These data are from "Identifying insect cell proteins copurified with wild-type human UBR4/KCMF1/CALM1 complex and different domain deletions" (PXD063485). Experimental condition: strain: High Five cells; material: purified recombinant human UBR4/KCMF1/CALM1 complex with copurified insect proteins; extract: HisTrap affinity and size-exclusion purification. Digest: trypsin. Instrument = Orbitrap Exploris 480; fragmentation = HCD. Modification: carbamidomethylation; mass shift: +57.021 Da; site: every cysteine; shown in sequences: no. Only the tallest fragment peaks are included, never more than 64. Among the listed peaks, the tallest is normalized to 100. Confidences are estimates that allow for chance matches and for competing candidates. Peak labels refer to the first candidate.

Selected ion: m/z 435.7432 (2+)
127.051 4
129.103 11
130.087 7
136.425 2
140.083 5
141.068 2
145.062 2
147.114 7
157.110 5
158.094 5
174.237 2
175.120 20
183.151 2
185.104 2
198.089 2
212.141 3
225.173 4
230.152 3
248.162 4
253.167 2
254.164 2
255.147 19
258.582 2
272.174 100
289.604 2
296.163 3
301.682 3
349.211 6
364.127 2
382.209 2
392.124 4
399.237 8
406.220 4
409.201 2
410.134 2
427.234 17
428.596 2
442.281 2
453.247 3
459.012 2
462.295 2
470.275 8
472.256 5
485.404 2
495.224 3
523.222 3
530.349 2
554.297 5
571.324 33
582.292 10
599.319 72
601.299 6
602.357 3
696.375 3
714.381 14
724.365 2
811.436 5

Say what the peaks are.
175.120: y1
272.174: y2
472.256: y4
601.299: y5
714.381: y6
399.237: b3
470.275: b4
599.319: b5
696.375: b6
157.110: y1-H2O
158.094: y1-NH3
254.164: y2-H2O
255.147: y2-NH3
253.167: b2-NH3
382.209: b3-NH3
453.247: b4-NH3
582.292: b5-NH3
442.281: a4
571.324: a5
427.234: p-NH3++

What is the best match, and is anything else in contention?
1. RLEAEPR - 99%

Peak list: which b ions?
b3, b4, b5 and b6.

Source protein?
Conserved oligomeric Golgi complex subunit 4 (LOC113501375, A0A7E5WCD6), residues 292 to 298.

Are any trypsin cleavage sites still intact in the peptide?
1 missed: after R1.